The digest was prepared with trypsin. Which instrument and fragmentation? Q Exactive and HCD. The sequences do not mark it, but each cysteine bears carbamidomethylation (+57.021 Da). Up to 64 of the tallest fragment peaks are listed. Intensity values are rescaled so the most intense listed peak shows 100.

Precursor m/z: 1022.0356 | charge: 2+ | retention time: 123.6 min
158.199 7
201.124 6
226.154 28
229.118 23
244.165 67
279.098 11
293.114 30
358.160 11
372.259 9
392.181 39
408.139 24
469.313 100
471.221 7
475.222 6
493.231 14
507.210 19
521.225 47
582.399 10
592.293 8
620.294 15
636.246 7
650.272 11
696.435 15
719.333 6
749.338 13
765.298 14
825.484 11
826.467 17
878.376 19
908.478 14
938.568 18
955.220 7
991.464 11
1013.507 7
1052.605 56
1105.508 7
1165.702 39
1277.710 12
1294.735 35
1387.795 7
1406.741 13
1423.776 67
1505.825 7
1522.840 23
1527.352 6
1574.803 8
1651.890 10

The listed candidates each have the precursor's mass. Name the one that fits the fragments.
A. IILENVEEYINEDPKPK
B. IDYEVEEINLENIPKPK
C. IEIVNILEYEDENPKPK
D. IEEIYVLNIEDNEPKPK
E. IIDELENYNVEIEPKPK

IDYEVEEINLENIPKPK, choice B. Number of matched b and y ions: 3 for A, 21 for B, 3 for C, 4 for D and 3 for E.

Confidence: very strong
Identified fragments: 201.12 a2 | 226.15 y2-H2O | 229.12 b2 | 244.17 y2 | 279.10 internal DY | 293.11 internal YE | 358.16 internal EVE | 372.26 y3 | 392.18 b3 | 408.14 internal DYE | 469.31 y4 | 471.22 internal NLEN | 493.23 a4 | 507.21 internal DYEV | 521.23 b4 | 582.40 y5 | 592.29 a5 | 620.29 b5 | 696.44 y6 | 749.34 b6 | 825.48 y7 | 878.38 b7 | 938.57 y8 | 991.46 b8 | 1013.51 parent-NH3²⁺ | 1052.61 y9 | 1105.51 b9 | 1165.70 y10 | 1277.71 y11-NH3 | 1294.74 y11 | 1406.74 y12-NH3 | 1423.78 y12 | 1505.83 y13-NH3 | 1522.84 y13 | 1651.89 y14